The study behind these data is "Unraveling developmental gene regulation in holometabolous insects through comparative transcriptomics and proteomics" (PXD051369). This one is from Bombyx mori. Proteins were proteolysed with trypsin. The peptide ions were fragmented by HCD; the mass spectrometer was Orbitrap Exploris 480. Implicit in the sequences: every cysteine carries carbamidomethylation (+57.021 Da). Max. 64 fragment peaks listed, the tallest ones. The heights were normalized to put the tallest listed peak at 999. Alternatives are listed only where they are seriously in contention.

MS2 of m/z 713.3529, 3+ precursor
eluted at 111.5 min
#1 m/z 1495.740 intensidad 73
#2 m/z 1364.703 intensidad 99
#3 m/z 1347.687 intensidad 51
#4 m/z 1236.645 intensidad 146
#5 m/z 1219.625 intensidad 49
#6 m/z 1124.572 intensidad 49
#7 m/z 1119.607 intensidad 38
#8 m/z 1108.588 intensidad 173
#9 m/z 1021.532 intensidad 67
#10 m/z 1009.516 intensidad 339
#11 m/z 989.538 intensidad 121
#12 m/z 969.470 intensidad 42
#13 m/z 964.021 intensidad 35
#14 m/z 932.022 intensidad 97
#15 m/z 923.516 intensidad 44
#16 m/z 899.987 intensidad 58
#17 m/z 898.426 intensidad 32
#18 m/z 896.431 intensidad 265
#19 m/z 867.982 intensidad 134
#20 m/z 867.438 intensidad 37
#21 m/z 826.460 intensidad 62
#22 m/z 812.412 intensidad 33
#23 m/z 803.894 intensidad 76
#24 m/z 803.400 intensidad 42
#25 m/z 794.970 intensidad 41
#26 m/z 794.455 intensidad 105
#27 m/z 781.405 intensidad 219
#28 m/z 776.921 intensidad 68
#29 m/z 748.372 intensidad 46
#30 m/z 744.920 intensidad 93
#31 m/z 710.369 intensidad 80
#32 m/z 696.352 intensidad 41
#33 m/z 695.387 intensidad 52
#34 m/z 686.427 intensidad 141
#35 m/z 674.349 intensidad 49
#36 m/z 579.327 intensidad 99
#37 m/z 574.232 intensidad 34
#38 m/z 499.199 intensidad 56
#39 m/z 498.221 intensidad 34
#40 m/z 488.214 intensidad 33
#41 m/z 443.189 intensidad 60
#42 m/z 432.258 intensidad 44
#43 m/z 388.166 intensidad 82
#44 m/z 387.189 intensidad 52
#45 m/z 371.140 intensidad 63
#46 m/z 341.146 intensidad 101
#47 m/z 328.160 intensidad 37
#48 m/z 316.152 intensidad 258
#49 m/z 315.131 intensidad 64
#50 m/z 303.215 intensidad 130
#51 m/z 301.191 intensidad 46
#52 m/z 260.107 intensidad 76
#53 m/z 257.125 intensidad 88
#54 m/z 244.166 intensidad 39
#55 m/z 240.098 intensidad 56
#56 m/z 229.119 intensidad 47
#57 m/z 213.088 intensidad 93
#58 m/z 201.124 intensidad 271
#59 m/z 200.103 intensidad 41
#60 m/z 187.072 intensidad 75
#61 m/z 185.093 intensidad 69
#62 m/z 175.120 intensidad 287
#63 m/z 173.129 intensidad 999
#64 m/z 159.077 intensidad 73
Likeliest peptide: SLDAQQMQQVLDAMFEKR
Certainty: confident
Elemental formula: C90H148N26O30S2; Monoisotopic mass: 2137.0296 Da; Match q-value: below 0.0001; From protein: cAMP-dependent protein kinase type II regulatory subunit (100126870, A8WFD8); Location: 127-144
Annotated peaks: 175.12 = y1 | 303.22 = y2 | 432.26 = y3 | 579.33 = y4 | 710.37 = y5 | 781.41 = y6 | 896.43 = y7 | 1009.52 = y8 | 1108.59 = y9 | 1236.65 = y10 | 1364.70 = y11 | 1495.74 = y12 | 748.37 = y12 2+ | 812.41 = y13 2+ | 969.47 = y16 2+ | 201.12 = b2 | 316.15 = b3 | 387.19 = b4 | 1219.63 = y10-NH3 | 1347.69 = y11-NH3 | 803.40 = y13-H2O 2+ | 803.89 = y13-NH3 2+ | 498.22 = b5-NH3 | 173.13 = a2 | 159.08 = internal-DA-CO | 187.07 = internal-DA | 200.10 = internal-AQ | 229.12 = internal-LD | 257.13 = internal-QQ | 260.11 = internal-QM | 315.13 = internal-DAQ | 328.16 = internal-AQQ | 388.17 = internal-QQM | 443.19 = internal-DAQQ